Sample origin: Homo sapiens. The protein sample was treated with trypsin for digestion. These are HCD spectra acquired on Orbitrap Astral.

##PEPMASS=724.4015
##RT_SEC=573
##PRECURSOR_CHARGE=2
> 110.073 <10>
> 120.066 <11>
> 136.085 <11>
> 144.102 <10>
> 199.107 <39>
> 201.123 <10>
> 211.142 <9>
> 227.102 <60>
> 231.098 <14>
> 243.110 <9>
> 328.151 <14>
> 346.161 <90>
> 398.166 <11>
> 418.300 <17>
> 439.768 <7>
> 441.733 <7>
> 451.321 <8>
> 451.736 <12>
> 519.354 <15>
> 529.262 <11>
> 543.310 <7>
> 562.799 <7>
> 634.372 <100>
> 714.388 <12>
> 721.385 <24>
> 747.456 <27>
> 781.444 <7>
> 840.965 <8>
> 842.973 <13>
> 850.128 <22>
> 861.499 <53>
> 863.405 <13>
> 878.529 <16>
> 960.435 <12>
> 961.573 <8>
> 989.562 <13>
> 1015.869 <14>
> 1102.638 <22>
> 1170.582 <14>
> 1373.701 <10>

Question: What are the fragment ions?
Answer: 120.066 is y1, 346.161 is y3, 418.300 is b1, 634.372 is b3, 747.456 is b4, 861.499 is b5, 989.562 is b6, 1102.638 is b7, 231.098 is y2-H2O, 328.151 is y3-H2O, 199.107 is internal-PE-CO, 211.142 is internal-LP, 227.102 is internal-PE, 243.110 is internal-NQ

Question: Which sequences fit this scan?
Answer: [TMTpro]-LTDINQLPET (high, 99%)

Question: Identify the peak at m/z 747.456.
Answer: The peak at m/z 747.456 is assigned to b4, which represents the first 4 residues (LTDI), charge 1+.